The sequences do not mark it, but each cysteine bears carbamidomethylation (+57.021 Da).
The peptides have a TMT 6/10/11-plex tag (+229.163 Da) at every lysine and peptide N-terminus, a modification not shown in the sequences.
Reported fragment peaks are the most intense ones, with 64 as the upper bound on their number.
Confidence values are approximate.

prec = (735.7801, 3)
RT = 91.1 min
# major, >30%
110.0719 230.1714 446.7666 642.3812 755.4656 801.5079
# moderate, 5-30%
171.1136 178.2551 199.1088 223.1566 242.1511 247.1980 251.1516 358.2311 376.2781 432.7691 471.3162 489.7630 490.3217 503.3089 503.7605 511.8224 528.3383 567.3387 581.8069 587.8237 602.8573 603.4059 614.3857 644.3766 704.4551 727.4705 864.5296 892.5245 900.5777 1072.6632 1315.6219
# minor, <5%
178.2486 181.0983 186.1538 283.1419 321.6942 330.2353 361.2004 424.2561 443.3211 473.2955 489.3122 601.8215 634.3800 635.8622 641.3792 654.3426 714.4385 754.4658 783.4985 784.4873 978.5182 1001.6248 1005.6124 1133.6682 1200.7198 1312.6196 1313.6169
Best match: QLGNIHLQATVPTINK (secure, 99%)
PTMs: only the fixed ones
Formula: C93[13C]8H171N25[15N]2O27
Precursor error: +6.2 ppm
Share of listed intensity explained: 84%
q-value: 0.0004
From protein: Acriflavin resistance protein (Dhaf_3232, B8G1J8)
Location: 781-796
Organism: Desulfitobacterium hafniense
Observed mass: 2204.318 Da
Order taken from the database: none
Explained peaks:
110.07 → imm. H
171.11 → internal LG
181.10 → internal PT-H2O
199.11 → internal PT
223.16 → internal IH-CO
230.17 → cleaved tag
242.15 → internal LQ
251.15 → internal IH
330.24 → a1
358.23 → b1
376.28 → y1
443.32 → a2
446.77 → b6++
471.32 → b2
473.30 → y2-NH3
490.32 → y2
503.31 → b7++
528.34 → b3
567.34 → b8++
602.86 → b9++
603.41 → y3
614.39 → a4
642.38 → b4
644.38 → b10-H2O++
704.46 → y4
727.47 → a5
755.47 → b5
783.50 → y5-H2O
784.49 → y5-NH3
801.51 → y5
864.53 → a6
892.52 → b6
900.58 → y6
1001.62 → y7
1005.61 → b7
1072.66 → y8
1133.67 → b8
1200.72 → y9

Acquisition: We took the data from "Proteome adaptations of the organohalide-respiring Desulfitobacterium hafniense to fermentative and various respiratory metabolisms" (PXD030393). The sample was obtained from Desulfitobacterium hafniense DCB-2. Sample conditions: strain: DCB-2; material: cells; extract: OFF-Gel peptide fraction; fraction: 12. Digestion was done with trypsin. Mass spectrometer: Orbitrap Fusion Lumos. Fragmentation method: HCD.